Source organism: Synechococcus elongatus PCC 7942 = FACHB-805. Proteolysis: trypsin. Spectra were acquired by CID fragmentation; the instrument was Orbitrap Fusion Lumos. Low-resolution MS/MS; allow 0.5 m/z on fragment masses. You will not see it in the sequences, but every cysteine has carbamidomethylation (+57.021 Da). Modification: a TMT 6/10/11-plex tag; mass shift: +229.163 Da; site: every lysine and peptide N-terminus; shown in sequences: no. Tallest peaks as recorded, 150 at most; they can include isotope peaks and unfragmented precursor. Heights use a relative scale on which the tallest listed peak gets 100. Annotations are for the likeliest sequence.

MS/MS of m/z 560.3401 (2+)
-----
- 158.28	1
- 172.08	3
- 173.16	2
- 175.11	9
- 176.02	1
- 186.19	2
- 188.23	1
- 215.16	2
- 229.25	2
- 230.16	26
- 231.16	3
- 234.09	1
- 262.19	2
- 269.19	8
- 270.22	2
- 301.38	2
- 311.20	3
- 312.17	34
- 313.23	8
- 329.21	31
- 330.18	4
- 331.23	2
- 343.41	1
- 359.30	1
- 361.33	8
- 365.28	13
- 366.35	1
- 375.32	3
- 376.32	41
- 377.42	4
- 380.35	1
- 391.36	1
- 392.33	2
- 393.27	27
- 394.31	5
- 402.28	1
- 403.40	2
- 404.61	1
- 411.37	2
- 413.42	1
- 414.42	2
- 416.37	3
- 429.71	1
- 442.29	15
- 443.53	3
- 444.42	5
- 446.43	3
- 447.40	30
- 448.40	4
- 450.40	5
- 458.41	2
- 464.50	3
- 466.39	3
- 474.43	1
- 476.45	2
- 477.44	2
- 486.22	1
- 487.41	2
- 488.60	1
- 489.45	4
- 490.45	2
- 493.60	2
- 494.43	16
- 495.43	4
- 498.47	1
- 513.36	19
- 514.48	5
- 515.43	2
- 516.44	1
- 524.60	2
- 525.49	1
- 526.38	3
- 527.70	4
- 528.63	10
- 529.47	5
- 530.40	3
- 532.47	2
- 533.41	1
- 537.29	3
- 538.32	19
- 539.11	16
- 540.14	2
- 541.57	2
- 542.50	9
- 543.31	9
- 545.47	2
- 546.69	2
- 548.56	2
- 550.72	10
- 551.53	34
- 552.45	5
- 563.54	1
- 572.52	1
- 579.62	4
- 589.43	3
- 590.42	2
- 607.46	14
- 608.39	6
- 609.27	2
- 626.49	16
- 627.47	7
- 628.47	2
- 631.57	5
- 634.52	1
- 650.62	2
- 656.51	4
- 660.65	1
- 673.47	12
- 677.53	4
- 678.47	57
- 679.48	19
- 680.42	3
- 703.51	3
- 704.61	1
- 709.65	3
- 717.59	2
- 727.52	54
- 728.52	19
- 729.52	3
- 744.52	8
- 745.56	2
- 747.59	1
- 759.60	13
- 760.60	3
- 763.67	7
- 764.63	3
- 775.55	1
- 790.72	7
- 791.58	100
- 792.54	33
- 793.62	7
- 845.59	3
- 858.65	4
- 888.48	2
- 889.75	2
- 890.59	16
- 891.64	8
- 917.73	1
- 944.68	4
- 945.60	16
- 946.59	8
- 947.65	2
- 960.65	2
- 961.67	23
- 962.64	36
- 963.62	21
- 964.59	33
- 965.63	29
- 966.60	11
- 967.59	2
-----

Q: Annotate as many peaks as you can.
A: 791.58 = b5, 678.47 = b4, 727.52 = y7, 551.53 = p-18^2, 792.54 = b5 13C, 329.21 = y3, 393.27 = b1, 679.48 = b4 13C, 728.52 = y7 13C, 513.36 = y5, 626.49 = y6, 494.43 = b2, 945.60 = b7, 442.29 = y4, 607.46 = b3, 365.28 = a1, 175.11 = y1, 946.59 = b7 13C, 627.47 = y6 13C, 608.39 = b3 13C, 394.31 = b1 13C, 514.48 = y5 13C, 495.43 = b2 13C, 589.43 = b3-18, 466.39 = a2, 311.20 = y3-18

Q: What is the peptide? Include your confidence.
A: YTLAIPGR (0.99)

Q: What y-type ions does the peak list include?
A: y1, y3, y4, y5, y6 and y7.

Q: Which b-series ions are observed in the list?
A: b1, b2, b3, b4, b5 and b7.

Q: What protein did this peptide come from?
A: DUF2808 domain-containing protein (Synpcc7942_1613, Q31MS6), residues 64 to 71 (not unique: other genes encoding it, 1).

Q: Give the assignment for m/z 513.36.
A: The signal at m/z 513.36 corresponds to y5, namely the last 5 residues (AIPGR), charge 1+.